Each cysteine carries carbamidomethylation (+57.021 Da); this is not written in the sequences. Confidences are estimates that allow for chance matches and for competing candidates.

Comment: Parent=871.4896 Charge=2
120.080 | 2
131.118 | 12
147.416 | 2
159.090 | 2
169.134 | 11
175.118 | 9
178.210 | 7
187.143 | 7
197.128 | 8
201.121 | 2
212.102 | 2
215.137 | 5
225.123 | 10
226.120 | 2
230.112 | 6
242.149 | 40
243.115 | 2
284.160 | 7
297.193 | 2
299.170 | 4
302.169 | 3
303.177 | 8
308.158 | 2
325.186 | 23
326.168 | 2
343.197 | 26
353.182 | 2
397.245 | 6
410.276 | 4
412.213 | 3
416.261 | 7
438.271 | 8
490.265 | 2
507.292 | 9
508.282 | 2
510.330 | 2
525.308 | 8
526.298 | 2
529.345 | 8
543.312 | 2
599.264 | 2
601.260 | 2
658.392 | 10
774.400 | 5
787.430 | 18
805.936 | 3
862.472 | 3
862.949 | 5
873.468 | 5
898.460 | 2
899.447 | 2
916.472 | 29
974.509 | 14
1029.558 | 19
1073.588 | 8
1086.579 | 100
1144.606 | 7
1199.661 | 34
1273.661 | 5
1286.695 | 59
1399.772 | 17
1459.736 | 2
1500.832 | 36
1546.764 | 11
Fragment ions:
m/z 175.118: y1
m/z 187.143: internal TL-28
m/z 197.128: internal TL-18
m/z 201.121: internal LS
m/z 212.102: internal QT-18
m/z 215.137: internal TL
m/z 225.123: b2-17
m/z 230.112: internal QT
m/z 242.149: b2
m/z 284.160: internal TLS-18
m/z 302.169: internal TLS
m/z 303.177: y2
m/z 325.186: b3-18
m/z 326.168: b3-17
m/z 343.197: b3
m/z 416.261: y3
m/z 438.271: b4-18
m/z 525.308: b5-18
m/z 529.345: y4
m/z 543.312: b5
m/z 658.392: y5
m/z 787.430: y6
m/z 805.936: y14-18(2+)
m/z 898.460: y7-18
m/z 899.447: y7-17
m/z 916.472: y7
m/z 1029.558: y8
m/z 1086.579: y9
m/z 1199.661: y10
m/z 1286.695: y11
m/z 1399.772: y12
m/z 1500.832: y13
Suggested sequence: LQTLSLGLEEELLQR - 0.99
Molecular formula: C76H132N20O26
Calculated mass: 1740.9622 Da
Share of listed intensity explained: 78%
Bond coverage: 13 of 14
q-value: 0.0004
Termini: one end was not made by the enzyme
Order not fixed by the main ion series: L1-Q2

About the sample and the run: Synthetic tryptic peptides representing human proteins were made in pools of about 1,000 peptides and measured by LC-MS/MS. Runs differ by peptide pool and by fragmentation method (HCD, CID, ETD, EThCD), to build a spectral library for deep-learning spectrum prediction. Experimental condition: run type: standard; material: synthetic tryptic peptide pool. Fragmentation: HCD; instrument: Orbitrap Fusion ETD. Source: synthetic peptides.